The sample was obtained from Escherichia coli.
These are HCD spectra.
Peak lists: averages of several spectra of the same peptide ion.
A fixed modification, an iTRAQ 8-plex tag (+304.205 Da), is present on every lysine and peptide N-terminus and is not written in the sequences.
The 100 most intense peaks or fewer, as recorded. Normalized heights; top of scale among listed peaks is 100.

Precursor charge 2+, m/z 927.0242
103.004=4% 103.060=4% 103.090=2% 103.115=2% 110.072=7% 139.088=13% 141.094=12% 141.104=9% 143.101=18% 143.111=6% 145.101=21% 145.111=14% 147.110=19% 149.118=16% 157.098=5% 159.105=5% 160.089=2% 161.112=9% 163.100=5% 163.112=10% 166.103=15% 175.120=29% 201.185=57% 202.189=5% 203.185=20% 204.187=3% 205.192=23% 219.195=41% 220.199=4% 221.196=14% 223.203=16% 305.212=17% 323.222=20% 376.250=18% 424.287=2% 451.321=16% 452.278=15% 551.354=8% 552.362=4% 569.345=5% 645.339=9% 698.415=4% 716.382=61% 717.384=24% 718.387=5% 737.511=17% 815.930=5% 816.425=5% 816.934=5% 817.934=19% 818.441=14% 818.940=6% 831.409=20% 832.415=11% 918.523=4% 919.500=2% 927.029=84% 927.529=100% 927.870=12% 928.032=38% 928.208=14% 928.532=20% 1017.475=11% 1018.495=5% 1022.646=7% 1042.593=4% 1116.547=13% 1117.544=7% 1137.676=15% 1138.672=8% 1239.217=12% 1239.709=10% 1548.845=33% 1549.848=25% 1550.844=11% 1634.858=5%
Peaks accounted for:
y1: 175.12
cleaved tag: 305.21
b5 2+: 569.35
y5: 645.34
y6: 716.38
y6 13C: 717.38
y6 13C2: 718.39
b1: 737.51
y7: 831.41
y7 13C: 832.42
precursor-NH3 2+: 918.52
precursor 2+: 927.03
precursor 2+ 13C: 927.53
precursor 2+ 13C2: 928.03
precursor 2+ 13C3: 928.53
y9: 1017.48
y9 13C: 1018.50
b4: 1022.65
y10: 1116.55
y10 13C: 1117.54
b5: 1137.68
b5 13C: 1138.67
Sequences that fit:
* KVADDAPLMER (0.99)
Formula: C66[13C]14H137N21[15N]2O24S; Monoisotopic mass: 1852.0338 Da; Matched intensity: 44%; Cleavages seen: 6 of 10; From protein: Fe/S biogenesis protein NfuA (nfuA, P63020); Residues: 100-110; Taxon: Escherichia coli